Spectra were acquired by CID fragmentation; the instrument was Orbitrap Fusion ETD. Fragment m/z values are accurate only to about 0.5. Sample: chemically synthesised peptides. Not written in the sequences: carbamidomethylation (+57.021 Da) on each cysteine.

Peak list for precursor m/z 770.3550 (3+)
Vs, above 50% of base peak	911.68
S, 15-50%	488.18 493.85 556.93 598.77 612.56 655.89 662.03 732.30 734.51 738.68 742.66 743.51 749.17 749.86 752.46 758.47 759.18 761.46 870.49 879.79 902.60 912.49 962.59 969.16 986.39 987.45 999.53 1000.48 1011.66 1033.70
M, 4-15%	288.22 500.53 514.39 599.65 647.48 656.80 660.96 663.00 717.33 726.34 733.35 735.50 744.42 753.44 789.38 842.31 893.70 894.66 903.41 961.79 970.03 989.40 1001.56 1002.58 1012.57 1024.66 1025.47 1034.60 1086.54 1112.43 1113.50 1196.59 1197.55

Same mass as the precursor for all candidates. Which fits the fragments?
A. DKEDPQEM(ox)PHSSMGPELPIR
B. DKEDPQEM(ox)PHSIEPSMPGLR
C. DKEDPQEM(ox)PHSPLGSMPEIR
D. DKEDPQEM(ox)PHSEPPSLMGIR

Answer: C
The counts of b and y ions that match are 17 for A, 15 for B, 19 for C and 16 for D.

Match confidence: almost certain, 99%
Annotation: 288.22 (y2) | 488.18 (b4) | 514.39 (y4) | 612.56 (y11²⁺ or b10²⁺) | 655.89 (b11²⁺) | 660.96 (y12²⁺) | 732.30 (y6) | 733.35 (y6 isotope) | 734.51 (y13²⁺) | 789.38 (y7 or b14²⁺) | 842.31 (b7) | 902.60 (y8 or y16-H2O²⁺) | 911.68 (y16²⁺) | 969.16 (y17²⁺) | 989.40 (b8) | 999.53 (y9) | 1000.48 (y9 isotope) | 1011.66 (b18²⁺) | 1033.70 (y18²⁺) | 1086.54 (y10 or b9)